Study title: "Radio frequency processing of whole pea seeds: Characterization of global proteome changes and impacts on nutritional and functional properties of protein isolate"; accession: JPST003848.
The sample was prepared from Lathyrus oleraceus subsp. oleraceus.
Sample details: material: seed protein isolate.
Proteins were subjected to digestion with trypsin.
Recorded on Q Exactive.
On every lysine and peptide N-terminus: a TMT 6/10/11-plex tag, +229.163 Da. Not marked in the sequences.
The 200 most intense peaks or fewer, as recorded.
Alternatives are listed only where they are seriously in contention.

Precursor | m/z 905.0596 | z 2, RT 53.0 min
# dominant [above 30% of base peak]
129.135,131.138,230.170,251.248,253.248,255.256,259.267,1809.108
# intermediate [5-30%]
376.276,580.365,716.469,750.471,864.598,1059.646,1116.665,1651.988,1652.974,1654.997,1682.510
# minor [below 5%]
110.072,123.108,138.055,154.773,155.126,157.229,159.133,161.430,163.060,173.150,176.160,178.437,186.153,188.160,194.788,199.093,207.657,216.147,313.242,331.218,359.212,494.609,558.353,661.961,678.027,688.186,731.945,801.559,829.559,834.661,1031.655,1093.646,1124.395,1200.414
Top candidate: EKLTEGLGFK
Confidence in the match: 90%
Also possible: none found
Elemental formula: C75[13C]12H144N15[15N]3O22 | Backbone bonds with an ion: 7 of 9 | Source protein: Uncharacterized protein (KIW84_040763, A0A9D5AKI1) | Protein positions: 73-82 | Taxon: Pisum sativum | Neutral mass: 1808.105 Da | Stretches of unproven order: T4-E5, G8-F9
Matched peaks:
  129.135 reporter ion
  131.138 reporter ion
  230.170 cleaved tag
  331.218 a1
  359.212 b1
  376.276 y1
  580.365 y3
  716.469 b2
  750.471 y5
  801.559 a3
  829.559 b3
  1031.655 a5
  1059.646 b5
  1093.646 y8
  1116.665 b6
  1809.108 precursor